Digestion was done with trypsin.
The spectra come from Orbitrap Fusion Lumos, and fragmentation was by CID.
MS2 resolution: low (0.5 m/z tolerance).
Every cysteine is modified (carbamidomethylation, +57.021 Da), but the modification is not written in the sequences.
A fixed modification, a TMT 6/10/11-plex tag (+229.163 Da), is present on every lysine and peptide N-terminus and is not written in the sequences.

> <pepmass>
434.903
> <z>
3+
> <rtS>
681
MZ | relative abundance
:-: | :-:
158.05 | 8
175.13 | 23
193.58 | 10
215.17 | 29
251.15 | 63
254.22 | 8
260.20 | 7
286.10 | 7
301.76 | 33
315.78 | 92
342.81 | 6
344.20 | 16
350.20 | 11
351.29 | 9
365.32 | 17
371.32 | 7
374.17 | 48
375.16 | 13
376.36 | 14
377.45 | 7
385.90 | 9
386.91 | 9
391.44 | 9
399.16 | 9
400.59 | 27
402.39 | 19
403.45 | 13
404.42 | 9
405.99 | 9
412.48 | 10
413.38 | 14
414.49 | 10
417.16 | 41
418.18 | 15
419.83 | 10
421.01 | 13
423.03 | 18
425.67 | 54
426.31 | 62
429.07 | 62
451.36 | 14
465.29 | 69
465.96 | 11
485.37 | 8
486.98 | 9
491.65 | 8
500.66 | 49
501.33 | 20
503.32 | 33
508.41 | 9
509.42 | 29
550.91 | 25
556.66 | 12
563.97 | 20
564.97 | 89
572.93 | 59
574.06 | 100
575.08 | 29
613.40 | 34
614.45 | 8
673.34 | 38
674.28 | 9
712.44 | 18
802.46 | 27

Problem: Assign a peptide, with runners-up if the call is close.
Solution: RDEVAEAQR
Reliability: secure

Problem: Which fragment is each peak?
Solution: 175.13 (y(1)), 251.15 (b(2)²⁺), 286.10 (y(2)-NH3), 315.78 (b(3)²⁺), 365.32 (b(4)²⁺), 374.17 (y(3)), 375.16 (y(3) M+1), 429.07 (precursor-H2O³⁺), 465.29 (b(6)²⁺), 485.37 (y(4)-H2O), 491.65 (b(7)-H2O²⁺), 500.66 (b(7)²⁺), 501.33 (b(2)), 503.32 (y(4)), 564.97 (b(8)²⁺), 673.34 (y(6)), 674.28 (y(6) M+1), 802.46 (y(7))